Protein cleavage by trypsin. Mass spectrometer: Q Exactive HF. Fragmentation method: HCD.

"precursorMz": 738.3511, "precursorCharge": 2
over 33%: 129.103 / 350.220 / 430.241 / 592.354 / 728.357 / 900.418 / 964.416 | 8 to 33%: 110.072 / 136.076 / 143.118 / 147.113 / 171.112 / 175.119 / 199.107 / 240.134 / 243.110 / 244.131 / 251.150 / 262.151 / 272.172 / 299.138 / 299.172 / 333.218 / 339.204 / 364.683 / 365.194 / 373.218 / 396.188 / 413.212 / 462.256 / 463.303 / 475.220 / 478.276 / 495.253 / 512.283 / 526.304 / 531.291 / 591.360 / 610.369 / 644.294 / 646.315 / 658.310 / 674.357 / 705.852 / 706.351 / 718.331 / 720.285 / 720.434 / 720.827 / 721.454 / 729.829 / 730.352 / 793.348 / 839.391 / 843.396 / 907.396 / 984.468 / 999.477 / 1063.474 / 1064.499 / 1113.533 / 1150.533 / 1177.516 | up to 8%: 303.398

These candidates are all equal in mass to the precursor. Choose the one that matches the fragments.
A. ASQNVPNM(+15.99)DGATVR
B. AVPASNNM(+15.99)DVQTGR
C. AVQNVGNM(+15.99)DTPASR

C: AVQNVGNM(+15.99)DTPASR. Matched b and y ions stand at 1 for A, 3 for B and 14 for C.

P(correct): 0.99
Fragment assignments: 143.118 a2, 171.112 b2, 175.119 y1, 262.151 y2, 299.172 b3, 396.188 b4-NH3, 413.212 b4, 430.241 y4, 495.253 b5-NH3, 512.283 b5, 531.291 y5, 644.294 y12-H2O++, 646.315 y6, 706.351 parent-CH4SO++, 729.829 parent-NH3++, 793.348 y7, 843.396 y8-CH4SO, 900.418 y9-CH4SO, 907.396 y8, 964.416 y9, 1063.474 y10, 1113.533 y11-CH4SO, 1177.516 y11